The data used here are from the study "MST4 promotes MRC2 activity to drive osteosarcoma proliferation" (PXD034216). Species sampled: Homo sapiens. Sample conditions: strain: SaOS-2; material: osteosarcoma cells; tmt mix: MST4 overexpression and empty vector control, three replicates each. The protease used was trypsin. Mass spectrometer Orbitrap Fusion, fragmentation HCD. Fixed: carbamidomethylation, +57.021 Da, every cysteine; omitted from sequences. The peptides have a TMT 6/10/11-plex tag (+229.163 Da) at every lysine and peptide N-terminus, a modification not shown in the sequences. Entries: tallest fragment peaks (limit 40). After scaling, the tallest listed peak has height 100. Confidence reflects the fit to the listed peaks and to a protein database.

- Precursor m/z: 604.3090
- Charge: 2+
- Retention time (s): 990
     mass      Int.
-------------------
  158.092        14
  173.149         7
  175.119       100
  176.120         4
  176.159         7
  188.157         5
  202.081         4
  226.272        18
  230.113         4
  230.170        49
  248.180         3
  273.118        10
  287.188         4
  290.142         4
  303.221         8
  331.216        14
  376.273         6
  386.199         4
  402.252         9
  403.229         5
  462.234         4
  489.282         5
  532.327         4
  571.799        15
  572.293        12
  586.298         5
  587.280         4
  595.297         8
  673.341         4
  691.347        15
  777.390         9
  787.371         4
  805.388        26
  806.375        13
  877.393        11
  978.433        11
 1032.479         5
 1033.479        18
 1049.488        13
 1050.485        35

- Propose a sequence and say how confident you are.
  #1 TASDSNLDR [almost certain, 99%]

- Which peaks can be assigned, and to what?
  y(1)-NH3: 158.092
y(1): 175.119
y(1) 13C: 176.120
int. SN: 202.081
intact tag: 230.170
y(2)-NH3: 273.118
y(2): 290.142
a(1): 303.221
b(1): 331.216
y(3)-NH3: 386.199
b(2): 402.252
y(3): 403.229
b(3): 489.282
b(4)-H2O: 586.298
y(5)-NH3: 587.280
precursor-H2O^2: 595.297
b(5)-H2O: 673.341
b(5): 691.347
a(6): 777.390
b(6)-H2O: 787.371
b(6): 805.388
y(7): 806.375
y(8): 877.393